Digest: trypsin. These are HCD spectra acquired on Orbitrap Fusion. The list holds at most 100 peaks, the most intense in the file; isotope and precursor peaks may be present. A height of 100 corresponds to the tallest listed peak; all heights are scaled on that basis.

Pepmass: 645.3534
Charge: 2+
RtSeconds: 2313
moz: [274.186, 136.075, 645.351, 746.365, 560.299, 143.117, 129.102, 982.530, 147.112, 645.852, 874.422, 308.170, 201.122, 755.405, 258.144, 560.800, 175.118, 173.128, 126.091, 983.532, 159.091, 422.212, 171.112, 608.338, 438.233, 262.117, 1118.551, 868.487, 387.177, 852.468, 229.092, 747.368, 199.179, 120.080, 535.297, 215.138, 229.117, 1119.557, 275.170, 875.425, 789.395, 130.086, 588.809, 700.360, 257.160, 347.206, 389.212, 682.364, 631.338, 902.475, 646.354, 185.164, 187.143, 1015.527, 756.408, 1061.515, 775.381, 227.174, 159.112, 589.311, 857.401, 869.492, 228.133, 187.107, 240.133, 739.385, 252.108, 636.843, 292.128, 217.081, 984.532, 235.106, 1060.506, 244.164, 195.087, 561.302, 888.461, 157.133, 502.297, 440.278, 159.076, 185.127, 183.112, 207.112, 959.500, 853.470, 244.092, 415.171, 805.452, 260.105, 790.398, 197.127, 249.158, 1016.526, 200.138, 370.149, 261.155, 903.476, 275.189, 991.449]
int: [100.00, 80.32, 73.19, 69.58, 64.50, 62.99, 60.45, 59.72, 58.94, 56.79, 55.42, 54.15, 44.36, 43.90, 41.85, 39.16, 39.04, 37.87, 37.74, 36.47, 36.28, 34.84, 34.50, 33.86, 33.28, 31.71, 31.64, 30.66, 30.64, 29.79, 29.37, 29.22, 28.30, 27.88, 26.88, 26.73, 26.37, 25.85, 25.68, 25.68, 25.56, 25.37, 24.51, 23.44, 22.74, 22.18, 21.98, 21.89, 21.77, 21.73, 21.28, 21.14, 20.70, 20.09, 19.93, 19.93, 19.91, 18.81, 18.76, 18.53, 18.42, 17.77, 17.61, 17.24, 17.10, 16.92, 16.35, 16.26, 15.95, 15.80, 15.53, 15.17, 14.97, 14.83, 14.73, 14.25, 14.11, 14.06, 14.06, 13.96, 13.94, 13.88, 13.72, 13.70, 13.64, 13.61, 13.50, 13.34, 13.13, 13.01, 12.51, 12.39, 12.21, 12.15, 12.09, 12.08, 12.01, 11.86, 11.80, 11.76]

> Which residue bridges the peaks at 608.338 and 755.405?
A gap of 147.067 fits phenylalanine (F), residue mass 147.068.

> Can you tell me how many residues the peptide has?
A total of 11 residues.

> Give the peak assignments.
ion	m/z
y1 +K	147.112
y2 +Q	275.170
y3 +Y	438.233
y5 +GL	608.338
y6 +F	755.405
y7 +L	868.487
y8 +N	982.530
y9^2 +H	560.299
y10^2 +G	588.809
b2 +LG	171.112
b3 +H	308.170
b4 +N	422.212
b5 +L	535.297
b6 +F	682.364
b7 +G	739.385
b8 +L	852.468
b9 +Y	1015.527
y1-H2O	129.102
y1-NH3	130.086
y2-H2O	257.160
y2-NH3	258.144
a2	143.117
prec-NH3^2	636.843
prec^2	645.351
F immonium	120.080
Y immonium	136.075
y9^2 M+1	560.800
y9^2 M+2	561.302
y10^2 M+1	589.311
prec^2 M+1	645.852
prec^2 M+2	646.354
y6 M+1	756.408
b8 M+1	853.470
y7 M+1	869.492
y8 M+1	983.532
y8 M+2	984.532
b9 M+1	1016.526

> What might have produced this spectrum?
LGHNLFGLYQK (confidence 99%)

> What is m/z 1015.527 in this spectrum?
Peak m/z 1015.527 -> b9: the first 9 residues (LGHNLFGLY), charge 1+.

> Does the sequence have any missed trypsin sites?
There are none.